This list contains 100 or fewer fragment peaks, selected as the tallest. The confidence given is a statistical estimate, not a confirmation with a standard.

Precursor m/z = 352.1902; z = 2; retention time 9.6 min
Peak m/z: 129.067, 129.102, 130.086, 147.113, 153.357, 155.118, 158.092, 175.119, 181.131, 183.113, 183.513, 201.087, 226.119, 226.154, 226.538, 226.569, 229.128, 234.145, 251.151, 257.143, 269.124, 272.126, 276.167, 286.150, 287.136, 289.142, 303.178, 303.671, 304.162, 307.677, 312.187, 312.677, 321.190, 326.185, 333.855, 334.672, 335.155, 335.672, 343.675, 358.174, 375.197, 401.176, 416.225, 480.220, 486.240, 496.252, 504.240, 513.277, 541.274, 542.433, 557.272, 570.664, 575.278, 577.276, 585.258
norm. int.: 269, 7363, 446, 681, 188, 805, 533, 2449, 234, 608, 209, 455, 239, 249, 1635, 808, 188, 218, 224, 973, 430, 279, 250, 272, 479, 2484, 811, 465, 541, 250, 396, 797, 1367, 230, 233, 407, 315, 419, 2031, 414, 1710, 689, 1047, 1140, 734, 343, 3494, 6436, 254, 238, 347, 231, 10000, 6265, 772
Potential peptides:
1. KADGGQK (0.75)
Measured neutral mass: 702.366 Da
Peak assignments:
y1-H2O	129.102
y1-NH3	130.086
y1	147.113
b2-NH3	183.113
parent-NH3++	343.675
y5-H2O	486.240
y5	504.240
b6	557.272
y6	575.278

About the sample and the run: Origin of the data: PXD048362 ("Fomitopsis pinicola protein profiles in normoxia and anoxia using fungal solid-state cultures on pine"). The biological material was derived from Fomitopsis pinicola. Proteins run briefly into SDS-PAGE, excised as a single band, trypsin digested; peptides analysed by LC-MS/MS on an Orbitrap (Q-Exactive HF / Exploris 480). Protein cleavage by trypsin. Instrument: Orbitrap Exploris 480.